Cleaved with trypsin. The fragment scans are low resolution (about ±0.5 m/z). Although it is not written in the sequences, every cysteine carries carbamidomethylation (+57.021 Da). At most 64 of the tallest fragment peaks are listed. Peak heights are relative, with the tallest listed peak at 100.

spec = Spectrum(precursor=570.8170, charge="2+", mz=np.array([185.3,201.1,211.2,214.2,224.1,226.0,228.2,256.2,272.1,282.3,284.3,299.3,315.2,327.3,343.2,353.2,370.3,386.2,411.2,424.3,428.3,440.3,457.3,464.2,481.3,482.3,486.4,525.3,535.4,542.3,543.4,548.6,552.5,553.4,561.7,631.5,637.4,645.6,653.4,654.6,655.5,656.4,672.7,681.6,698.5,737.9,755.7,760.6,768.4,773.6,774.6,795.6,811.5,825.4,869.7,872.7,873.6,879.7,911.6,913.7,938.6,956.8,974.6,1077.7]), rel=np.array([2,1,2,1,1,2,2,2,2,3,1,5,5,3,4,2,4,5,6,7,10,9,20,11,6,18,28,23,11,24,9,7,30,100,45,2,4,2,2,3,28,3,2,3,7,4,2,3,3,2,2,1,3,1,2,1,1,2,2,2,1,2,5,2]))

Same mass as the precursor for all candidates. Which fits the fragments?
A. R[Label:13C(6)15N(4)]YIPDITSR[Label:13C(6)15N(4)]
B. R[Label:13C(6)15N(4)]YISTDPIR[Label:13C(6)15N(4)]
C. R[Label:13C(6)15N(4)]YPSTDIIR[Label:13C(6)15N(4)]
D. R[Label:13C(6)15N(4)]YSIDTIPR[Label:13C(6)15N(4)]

Answer: A

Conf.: near certain, 99%
Ion assignments:
ion	m/z
y1+	185.3
y2+	272.1
y4+	486.4
precursor-H2O++	561.7
b5-H2O+	637.4
b5+	655.5
b5+ M+1	656.4
y6-NH3+	681.6
y6+	698.5
b6+	768.4
y7+	811.5
y8+	974.6